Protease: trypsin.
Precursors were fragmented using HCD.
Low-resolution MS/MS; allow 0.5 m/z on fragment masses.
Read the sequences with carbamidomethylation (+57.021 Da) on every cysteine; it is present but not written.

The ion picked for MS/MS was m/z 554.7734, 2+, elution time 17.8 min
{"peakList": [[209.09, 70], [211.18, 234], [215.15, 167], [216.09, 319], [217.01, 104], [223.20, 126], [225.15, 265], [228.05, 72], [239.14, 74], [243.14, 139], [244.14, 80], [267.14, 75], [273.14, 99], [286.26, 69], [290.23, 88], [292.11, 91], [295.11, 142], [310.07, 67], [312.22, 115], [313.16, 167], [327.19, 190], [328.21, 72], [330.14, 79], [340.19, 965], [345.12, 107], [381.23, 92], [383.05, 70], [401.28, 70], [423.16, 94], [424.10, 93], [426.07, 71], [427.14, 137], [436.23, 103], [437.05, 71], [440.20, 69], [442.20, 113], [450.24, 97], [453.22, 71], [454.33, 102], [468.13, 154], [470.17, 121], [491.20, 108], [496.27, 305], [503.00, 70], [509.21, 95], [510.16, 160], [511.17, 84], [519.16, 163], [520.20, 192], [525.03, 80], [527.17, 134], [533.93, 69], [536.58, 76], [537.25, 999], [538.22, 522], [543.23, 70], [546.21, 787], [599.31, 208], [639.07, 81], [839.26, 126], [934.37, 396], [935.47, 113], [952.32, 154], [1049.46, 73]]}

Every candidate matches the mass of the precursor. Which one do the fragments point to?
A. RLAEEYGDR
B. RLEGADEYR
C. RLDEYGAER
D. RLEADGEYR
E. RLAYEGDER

RLAEEYGDR, choice A.

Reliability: 0.99
Fragment assignments:
- 510.16: y4
- 639.07: y5
- 839.26: y7
- 952.32: y8
- 470.17: b4
- 599.31: b5
- 934.37: b8
- 330.14: y3-17
- 453.22: b4-17
- 313.16: a3
- 442.20: a4
- 935.47: b8 isotope